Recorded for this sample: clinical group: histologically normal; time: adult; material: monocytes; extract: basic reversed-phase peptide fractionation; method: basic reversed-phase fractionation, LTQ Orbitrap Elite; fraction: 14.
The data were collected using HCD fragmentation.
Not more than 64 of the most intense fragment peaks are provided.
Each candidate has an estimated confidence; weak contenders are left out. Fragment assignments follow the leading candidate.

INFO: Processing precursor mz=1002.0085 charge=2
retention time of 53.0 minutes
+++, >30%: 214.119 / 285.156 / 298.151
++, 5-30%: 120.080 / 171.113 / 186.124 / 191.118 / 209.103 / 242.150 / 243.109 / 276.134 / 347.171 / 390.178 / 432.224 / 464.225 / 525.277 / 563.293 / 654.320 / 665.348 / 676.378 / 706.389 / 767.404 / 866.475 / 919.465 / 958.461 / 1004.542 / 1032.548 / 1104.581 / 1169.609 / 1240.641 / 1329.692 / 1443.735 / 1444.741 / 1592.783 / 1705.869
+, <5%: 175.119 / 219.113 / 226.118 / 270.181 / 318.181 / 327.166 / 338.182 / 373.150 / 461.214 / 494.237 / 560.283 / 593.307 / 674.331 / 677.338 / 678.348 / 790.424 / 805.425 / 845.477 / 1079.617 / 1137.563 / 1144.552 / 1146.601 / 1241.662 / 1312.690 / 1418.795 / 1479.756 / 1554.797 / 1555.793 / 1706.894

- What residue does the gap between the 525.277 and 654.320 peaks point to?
  Difference 129.043, in line with glutamate (E) (residue mass 129.043).

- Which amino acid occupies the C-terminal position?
  A, alanine.

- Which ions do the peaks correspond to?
  298.151,y3
525.277,y5
654.320,y6
767.404,y7
866.475,y8
1104.581,y10
1329.692,y12
665.348,y12²⁺
1443.735,y13
214.119,b2
285.156,b3
432.224,b4
560.283,b5
674.331,b6
1592.783,b14
1705.869,b15
186.124,a2
171.113,int(VA)
191.118,int(AF-CO)
209.103,int(HA)
219.113,int(AF)
226.118,int(PQ)
243.109,int(QN)
276.134,int(FQ)
318.181,int(VAF)
327.166,int(PQT)
338.182,int(THV)
347.171,int(AFQ)
390.178,int(FQN)
461.214,int(AFQN)
464.225,int(PQTH)
494.237,int(ENLH)
563.293,int(PQTHV)
676.378,int(PQTHVI)
120.080,imm F
1444.741,y13+i

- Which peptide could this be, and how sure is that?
  [Carbamyl]-AVAFQNPQTHVIENLHAA - very high